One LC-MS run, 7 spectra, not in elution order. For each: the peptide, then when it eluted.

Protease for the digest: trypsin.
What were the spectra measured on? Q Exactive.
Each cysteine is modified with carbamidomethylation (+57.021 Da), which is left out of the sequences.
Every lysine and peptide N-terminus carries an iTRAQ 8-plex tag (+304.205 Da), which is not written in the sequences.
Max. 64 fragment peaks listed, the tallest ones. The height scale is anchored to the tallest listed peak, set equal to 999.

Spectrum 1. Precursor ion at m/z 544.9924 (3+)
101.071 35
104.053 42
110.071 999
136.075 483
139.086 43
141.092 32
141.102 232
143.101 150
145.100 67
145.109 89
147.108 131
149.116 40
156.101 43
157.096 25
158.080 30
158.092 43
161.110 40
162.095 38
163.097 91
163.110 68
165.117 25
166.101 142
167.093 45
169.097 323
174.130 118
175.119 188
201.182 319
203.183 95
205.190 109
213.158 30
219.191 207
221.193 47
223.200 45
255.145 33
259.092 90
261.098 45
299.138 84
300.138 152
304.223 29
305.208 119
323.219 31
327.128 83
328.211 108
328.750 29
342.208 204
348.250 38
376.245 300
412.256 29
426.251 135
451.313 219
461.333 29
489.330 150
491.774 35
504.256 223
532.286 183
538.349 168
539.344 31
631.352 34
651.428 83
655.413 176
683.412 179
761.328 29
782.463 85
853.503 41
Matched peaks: y1 +K = 451.313 | y2 +S = 538.349 | y3 +L = 651.428 | y4 +M = 782.463 | y5 +A = 853.503 | b1 +A = 376.245 | b2 +L = 489.330 | b4 +GH = 683.412 | b4++ = 342.208 | b6++ +PA = 426.251 | b7++ +M = 491.774 | a1 = 348.250 | a2 = 461.333 | a4 = 655.413 | immonium M = 104.053 | immonium H = 110.071 | tag ion = 305.208
Sequences that fit:
  ALGHPAMLSK	99%
Elution time: 17.4 minutes

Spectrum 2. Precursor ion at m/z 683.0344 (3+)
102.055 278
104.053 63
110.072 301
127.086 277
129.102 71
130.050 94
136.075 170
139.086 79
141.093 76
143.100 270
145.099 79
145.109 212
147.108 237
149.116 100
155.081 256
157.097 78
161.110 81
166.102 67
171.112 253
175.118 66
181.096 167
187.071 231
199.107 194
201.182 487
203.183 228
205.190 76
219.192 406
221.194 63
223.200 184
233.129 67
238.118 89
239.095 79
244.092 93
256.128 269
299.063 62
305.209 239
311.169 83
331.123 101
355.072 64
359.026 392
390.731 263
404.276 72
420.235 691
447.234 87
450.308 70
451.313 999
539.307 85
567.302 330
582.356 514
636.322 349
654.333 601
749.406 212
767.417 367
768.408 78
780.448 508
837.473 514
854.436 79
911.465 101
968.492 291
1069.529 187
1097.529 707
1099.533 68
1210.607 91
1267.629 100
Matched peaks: y1 +K = 451.313 | y2 +M = 582.356 | y4 +PT = 780.448 | y4++ = 390.731 | y5 +G = 837.473 | b1 +D = 420.235 | b2 +F = 567.302 | b3 +S = 654.333 | b4 +I = 767.417 | b5 +S = 854.436 | b6 +G = 911.465 | b7 +G = 968.492 | b8 +E = 1097.529 | b9 +L = 1210.607 | b10 +G = 1267.629 | b3-H2O = 636.322 | b4-H2O = 749.406 | a2 = 539.307 | a8 = 1069.529 | int GP-CO = 127.086 | int GP = 155.081 | int LG = 171.112 | int PT-H2O = 181.096 | int GE = 187.071 | int PT = 199.107 | int GPT-H2O = 238.118 | int GGE = 244.092 | int GPT = 256.128 | int SGGE = 331.123 | immonium E = 102.055 | immonium M = 104.053 | tag ion = 305.209
Sequences that fit:
  DFSISGGELGPTMK	99%
Elution time: 39.5 minutes

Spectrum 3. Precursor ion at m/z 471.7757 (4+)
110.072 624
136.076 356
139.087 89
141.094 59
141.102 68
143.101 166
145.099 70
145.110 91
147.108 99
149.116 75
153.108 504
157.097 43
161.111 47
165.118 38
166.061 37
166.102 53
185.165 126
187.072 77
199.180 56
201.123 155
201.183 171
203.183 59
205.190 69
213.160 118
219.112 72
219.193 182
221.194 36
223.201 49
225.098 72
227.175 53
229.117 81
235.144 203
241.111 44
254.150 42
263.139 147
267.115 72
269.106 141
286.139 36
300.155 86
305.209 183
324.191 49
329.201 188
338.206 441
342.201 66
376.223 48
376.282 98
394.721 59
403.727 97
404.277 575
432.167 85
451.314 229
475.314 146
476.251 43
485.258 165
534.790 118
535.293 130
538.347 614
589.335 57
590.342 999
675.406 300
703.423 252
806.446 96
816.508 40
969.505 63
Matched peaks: y1 +K = 451.314 | y2 +S = 538.347 | y3 +H = 675.406 | y3++ = 338.206 | y4 +M = 806.446 | y4++ = 403.727 | y5 +Y = 969.505 | y5++ = 485.258 | y6++ +V = 534.790 | b1 +V = 404.277 | b2 +A = 475.314 | b3 +D = 590.342 | b4 +L = 703.423 | b5 +L = 816.508 | y3-H2O++ = 329.201 | y4-H2O++ = 394.721 | y5-H2O++ = 476.251 | a1 = 376.282 | int LV-CO = 185.165 | int AD = 187.072 | int LL-CO = 199.180 | int DL-CO = 201.123 | int LV = 213.160 | int HS = 225.098 | int LL = 227.175 | int DL = 229.117 | int VY-CO = 235.144 | int MH-CO = 241.111 | int VY = 263.139 | int MH = 269.106 | int ADL = 300.155 | int DLL = 342.201 | int LVY = 376.223 | int YMH = 432.167 | immonium H = 110.072 | immonium Y = 136.076 | tag ion = 305.209 | y6++ isotope = 535.293
Sequences that fit:
  VADLLVYMHSK	99%
Elution time: 55.4 minutes

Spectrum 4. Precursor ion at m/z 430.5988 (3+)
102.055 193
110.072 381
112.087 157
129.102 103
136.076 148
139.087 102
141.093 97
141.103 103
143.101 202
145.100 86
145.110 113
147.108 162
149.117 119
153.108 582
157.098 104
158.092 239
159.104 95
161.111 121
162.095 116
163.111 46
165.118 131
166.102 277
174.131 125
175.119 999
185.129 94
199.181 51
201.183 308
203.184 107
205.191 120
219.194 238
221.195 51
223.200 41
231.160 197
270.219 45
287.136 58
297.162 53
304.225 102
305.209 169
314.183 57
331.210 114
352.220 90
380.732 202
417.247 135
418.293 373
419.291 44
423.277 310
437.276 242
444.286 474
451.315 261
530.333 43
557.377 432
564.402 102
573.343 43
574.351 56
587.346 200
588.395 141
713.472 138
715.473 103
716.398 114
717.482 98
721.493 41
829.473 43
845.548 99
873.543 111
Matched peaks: y1 +R = 175.119 | y3 +IE = 417.247 | y4 +L = 530.333 | y5 +G = 587.346 | y6 +E = 716.398 | y7 +I = 829.473 | b1++ +R = 231.160 | b3++ +IE = 352.220 | b4++ +G = 380.732 | b5 +L = 873.543 | b5++ = 437.276 | y1-NH3 = 158.092 | y2-NH3 = 287.136 | b2-NH3 = 557.377 | a5 = 845.548 | immonium E = 102.055 | immonium R-NH3 = 112.087 | tag ion = 305.209
Sequences that fit:
  RIEGLIER	99%
Elution time: 20.6 minutes

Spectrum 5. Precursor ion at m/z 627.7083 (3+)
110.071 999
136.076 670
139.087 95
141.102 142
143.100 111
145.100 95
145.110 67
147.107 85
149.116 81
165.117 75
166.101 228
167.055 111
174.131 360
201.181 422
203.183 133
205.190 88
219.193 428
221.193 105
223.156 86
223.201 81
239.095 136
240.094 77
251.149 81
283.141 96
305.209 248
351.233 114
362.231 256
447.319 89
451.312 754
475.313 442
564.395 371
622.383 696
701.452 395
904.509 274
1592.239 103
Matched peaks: y1 +K = 451.312 | y2 +L = 564.395 | y3 +H = 701.452 | y3++ = 351.233 | b1 +G = 362.231 | b2 +I = 475.313 | b3 +F = 622.383 | b6 +PAN = 904.509 | a2 = 447.319 | int IH = 251.149 | immonium H = 110.071 | immonium Y = 136.076 | tag ion = 305.209
Sequences that fit:
  GIFPANYIHLK	99%
Elution time: 48.4 minutes

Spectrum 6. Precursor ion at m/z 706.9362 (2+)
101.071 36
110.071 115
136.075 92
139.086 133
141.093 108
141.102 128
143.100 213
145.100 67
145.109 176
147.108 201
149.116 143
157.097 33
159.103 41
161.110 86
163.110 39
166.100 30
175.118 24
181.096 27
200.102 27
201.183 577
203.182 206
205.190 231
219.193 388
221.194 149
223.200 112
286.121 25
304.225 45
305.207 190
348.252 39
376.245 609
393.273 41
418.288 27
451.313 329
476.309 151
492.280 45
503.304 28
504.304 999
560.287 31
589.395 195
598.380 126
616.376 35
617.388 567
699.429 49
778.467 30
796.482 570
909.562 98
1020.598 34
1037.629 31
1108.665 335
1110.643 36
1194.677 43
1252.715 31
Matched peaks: y1 +K = 451.313 | y2 +F = 598.380 | y3 +T = 699.429 | y4 +P = 796.482 | y5 +L = 909.562 | y6 +Q = 1037.629 | b1 +A = 376.245 | b2 +Q = 504.304 | b3 +L = 617.388 | y4-H2O = 778.467 | y6-NH3 = 1020.598 | a1 = 348.252 | a2 = 476.309 | a3 = 589.395 | immonium Q = 101.071
Sequences that fit:
  AQLPTFK	99%
Elution time: 26.7 minutes

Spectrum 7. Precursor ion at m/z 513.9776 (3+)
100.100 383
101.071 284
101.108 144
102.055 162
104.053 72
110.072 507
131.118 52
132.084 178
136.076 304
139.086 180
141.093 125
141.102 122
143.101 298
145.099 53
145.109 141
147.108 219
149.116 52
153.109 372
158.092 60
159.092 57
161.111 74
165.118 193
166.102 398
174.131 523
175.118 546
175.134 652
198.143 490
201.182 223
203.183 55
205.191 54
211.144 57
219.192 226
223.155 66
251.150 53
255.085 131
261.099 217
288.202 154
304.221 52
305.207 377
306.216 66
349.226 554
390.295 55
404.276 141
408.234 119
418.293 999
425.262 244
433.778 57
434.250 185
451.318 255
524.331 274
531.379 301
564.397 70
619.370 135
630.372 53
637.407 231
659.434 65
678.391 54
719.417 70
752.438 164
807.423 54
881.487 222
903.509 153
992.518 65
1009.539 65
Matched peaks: y1 +R = 175.118 | y2 +I = 288.202 | y3 +H = 425.262 | y4 +V = 524.331 | y5 +L = 637.407 | y6 +D = 752.438 | y7 +E = 881.487 | y8 +Q = 1009.539 | b1 +L = 418.293 | b2 +L = 531.379 | b3 +Q = 659.434 | b5 +ED = 903.509 | y1-NH3 = 158.092 | y3-NH3 = 408.234 | y8-NH3 = 992.518 | a1 = 390.295 | immonium Q = 101.071 | immonium E = 102.055 | immonium H = 110.072
Sequences that fit:
  LLQEDLVHIR	99%
Elution time: 43.6 minutes